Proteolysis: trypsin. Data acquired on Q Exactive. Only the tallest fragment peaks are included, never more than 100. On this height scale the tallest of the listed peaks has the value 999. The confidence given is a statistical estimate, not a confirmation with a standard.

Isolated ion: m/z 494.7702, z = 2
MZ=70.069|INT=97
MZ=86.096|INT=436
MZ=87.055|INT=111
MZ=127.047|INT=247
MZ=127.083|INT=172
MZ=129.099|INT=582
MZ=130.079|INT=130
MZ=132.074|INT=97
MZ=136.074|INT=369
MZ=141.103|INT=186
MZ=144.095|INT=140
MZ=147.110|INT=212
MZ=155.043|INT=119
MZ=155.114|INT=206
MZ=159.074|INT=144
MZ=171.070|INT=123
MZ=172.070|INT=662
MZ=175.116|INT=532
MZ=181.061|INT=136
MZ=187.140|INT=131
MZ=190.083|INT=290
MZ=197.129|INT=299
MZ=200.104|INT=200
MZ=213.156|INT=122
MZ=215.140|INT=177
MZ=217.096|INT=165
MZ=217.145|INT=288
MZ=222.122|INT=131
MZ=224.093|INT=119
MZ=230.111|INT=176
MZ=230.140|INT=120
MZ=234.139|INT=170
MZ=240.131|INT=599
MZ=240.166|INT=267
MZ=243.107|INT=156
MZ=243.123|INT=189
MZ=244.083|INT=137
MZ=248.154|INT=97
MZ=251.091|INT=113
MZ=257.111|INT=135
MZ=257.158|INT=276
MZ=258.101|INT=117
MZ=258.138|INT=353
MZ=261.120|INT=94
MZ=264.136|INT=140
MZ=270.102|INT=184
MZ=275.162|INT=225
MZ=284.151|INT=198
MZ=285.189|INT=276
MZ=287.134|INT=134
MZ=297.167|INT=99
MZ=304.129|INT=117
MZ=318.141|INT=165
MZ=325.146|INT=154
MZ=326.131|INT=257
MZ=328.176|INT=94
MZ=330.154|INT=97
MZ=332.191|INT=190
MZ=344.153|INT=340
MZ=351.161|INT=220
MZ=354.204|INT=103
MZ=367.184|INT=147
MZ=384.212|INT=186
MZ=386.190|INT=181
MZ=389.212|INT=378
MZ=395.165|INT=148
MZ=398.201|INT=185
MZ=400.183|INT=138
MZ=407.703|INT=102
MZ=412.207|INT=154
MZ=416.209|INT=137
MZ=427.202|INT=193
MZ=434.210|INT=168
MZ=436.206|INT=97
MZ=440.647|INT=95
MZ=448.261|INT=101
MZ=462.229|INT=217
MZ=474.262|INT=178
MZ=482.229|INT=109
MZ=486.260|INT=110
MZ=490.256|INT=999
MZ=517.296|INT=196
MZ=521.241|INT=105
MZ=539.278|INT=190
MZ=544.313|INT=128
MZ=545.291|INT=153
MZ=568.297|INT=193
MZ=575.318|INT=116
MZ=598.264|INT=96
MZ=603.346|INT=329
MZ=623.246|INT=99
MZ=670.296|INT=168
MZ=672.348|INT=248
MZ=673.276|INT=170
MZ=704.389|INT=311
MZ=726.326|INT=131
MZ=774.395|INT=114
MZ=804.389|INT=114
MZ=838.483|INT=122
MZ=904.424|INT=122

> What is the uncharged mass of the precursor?
Take the m/z, subtract 1.00728, multiply what remains by 2, and you get 987.526 Da.

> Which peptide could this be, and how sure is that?
GNITITGGQK [0.99]

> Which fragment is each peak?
{"y1 +K": 147.110, "y3 +GQ": 332.191, "y4 +G": 389.212, "y5 +T": 490.256, "y6 +I": 603.346, "y7 +T": 704.389, "b2 +GN": 172.070, "y2-NH3": 258.138, "b2-NH3": 155.043, "a3": 257.158, "precursor-NH3(2+)": 486.260, "immonium L/I": 86.096, "immonium N": 87.055}

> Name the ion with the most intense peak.
The ion at m/z 490.256 is y5, corresponding to the last 5 residues (TGGQK), charge 1+.

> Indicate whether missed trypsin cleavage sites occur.
Missed cleavages: none.

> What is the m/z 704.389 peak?
Peak m/z 704.389 -> y7: the last 7 residues (TITGGQK), charge 1+.

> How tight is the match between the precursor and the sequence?
m/z (calc) = 494.7747; error = -9.2 ppm.